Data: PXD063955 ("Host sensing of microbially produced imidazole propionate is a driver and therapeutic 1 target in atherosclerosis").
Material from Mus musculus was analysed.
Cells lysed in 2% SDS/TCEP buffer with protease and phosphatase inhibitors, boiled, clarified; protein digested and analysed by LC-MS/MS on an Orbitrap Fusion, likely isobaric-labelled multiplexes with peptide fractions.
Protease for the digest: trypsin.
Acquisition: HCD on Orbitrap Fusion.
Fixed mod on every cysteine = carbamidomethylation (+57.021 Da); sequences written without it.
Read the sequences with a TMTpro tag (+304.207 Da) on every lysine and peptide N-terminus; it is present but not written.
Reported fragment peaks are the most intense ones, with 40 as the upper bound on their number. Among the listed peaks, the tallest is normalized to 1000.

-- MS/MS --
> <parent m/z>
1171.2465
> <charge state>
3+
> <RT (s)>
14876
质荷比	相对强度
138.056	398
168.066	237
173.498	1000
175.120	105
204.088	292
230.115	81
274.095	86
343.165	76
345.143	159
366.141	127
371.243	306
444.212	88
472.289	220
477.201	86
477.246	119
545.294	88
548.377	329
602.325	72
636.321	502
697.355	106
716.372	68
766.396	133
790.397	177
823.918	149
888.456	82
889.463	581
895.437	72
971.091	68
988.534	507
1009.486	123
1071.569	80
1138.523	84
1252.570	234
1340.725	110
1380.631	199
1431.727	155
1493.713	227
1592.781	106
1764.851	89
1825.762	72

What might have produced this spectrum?
ESDPGVVTQDVNTTTAVLQNENEYMTPVR
Confidence in the match: near certain, 99%

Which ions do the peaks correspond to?
y1 175.12 | internal TQ 230.12 | internal QDV 343.17 | internal TQD 345.14 | y3 371.24 | internal VTQD 444.21 | y4 472.29 | b3 636.32 | y6 766.40 | b5 790.40 | b6 889.46 | y7 895.44 | b7 988.53 | y8 1009.49 | b8-H2O 1071.57 | y9 1138.52 | y10 1252.57 | y11 1380.63 | b11 1431.73 | y12 1493.71 | y13 1592.78 | y15 1764.85

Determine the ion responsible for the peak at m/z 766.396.
At m/z 766.396: y6, corresponding to the last 6 residues (YMTPVR), charge 1+.

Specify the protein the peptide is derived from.
Non-SMC condensin I complex, subunit G (Ncapg, E9PWG6), residues 898 to 926.

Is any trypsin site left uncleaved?
No site was missed.